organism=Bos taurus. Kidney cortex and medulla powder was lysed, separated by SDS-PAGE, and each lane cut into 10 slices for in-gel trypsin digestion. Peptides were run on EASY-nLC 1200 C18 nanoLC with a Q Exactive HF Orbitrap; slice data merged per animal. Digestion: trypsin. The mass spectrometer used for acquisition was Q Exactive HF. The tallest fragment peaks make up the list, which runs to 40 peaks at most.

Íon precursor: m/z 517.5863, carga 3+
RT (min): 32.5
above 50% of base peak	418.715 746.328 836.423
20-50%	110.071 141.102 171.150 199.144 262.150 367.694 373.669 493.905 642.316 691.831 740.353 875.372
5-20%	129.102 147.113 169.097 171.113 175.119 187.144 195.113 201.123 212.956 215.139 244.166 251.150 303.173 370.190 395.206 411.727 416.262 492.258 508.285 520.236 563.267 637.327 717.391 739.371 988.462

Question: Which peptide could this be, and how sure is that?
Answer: APSGIHLEPEEESR (99%)

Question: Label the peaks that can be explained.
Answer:
ion	m/z
H immonium	110.071
a2+	141.102
b2+	169.097
y1+	175.119
y2+	262.150
y6++	373.669
internal-SGIH	395.206
internal-PSGIH	492.258
y13+++	493.905
y4+	520.236
y9++	563.267
y12++	691.831
y13++	740.353
y6+	746.328
y7+	875.372
y8+	988.462